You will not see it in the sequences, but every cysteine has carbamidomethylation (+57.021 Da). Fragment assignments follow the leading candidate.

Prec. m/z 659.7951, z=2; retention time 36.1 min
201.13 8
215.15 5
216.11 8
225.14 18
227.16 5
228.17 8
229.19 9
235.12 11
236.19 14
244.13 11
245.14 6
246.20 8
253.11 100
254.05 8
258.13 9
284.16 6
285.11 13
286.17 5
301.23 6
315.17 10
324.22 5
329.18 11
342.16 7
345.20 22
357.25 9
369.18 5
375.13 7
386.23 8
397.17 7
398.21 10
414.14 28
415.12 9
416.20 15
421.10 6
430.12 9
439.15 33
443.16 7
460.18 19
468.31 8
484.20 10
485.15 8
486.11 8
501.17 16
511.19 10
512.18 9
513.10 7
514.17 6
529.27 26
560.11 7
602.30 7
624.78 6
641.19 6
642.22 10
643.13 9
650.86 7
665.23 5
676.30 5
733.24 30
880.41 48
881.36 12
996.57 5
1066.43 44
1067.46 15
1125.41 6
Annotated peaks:
mz,ion
345.20,y3+ +LGR
460.18,y4+ +D
676.30,y6+ +TD
733.24,y7+ +G
880.41,y8+ +F
1066.43,y9+ +W
602.30,y10++ +H
253.11,b2+ +DH
439.15,b3+ +W
430.12,b7++
215.15,y2-NH3+
443.16,y4-NH3+
235.12,b2-H2O+
421.10,b3-H2O+
225.14,a2+
650.86,prec-H2O++
881.36,y8+ 13C
1067.46,y9+ 13C
Putative peptide: DHWFGTDDLGR, probability 99%
Elemental formula: C58H79N17O19
Theoretical neutral mass: 1317.5738 Da
Precursor error: +1.4 ppm
Share of listed intensity explained: 49%
Protein: Oligopeptide transport system permease protein OppC (oppC, P24139)
Location: 83-93
Protein's organism: Bacillus subtilis
Precursor neutral mass: 1317.576 Da
Order not fixed by the main ion series: T6-D7, L9-R11

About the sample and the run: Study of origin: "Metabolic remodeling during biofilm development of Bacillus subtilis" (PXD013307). Biological source: Bacillus subtilis subsp. subtilis NCIB 3610 = ATCC 6051 = DSM 10. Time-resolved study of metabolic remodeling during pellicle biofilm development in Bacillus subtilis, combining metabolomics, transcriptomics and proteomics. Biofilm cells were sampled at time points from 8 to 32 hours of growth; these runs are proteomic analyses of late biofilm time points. Sample conditions: strain: NCIB 3610; material: pellicle biofilm cells; time: 32 h. Protein digestion was performed with trypsin. The experiment used HCD for fragmentation. The fragment scans are low resolution (about ±0.5 m/z).